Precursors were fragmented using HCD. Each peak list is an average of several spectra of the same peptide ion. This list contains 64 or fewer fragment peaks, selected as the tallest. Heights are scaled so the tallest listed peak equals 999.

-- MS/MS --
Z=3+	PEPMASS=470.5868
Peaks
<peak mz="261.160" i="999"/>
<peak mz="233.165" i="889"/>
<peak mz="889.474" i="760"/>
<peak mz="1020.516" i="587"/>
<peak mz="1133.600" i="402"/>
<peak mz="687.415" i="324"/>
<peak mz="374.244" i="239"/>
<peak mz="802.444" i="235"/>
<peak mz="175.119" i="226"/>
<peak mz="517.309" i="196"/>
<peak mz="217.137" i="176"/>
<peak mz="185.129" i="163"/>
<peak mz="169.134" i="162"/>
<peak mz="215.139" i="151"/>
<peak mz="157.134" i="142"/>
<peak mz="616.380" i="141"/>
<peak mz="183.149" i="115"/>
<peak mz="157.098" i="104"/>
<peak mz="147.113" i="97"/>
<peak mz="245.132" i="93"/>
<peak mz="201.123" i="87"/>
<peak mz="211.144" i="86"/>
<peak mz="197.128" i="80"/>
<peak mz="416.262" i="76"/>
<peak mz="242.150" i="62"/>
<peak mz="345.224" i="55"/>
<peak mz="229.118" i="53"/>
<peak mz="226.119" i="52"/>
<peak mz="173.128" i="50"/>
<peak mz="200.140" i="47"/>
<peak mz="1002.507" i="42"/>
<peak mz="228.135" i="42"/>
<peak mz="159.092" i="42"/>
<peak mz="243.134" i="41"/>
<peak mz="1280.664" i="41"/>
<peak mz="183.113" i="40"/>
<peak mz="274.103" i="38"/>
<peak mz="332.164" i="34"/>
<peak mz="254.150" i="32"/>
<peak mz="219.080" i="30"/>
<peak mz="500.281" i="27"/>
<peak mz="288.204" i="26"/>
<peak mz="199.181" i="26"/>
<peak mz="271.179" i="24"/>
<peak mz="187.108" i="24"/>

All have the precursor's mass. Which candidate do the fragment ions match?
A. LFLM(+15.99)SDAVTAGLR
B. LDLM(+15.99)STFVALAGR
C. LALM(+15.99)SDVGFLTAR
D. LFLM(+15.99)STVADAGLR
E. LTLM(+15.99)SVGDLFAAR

A
Ion types: b and y; matched: 11 for A, 3 for B, 2 for C, 8 for D and 2 for E.

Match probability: 0.99
What each peak is:
b2+	261.16
a2+	233.17
y9+	889.47
y7+	687.42
b3+	374.24
y8+	802.44
y1+	175.12
y5+	517.31
y6+	616.38
internal-VT	201.12
y4+	416.26
internal-AGL	242.15
y3+	345.22
internal-VT-CO	173.13
internal-VT-H2O	183.11
internal-SDA	274.10
y5-NH3+	500.28
y2+	288.20
y2-NH3+	271.18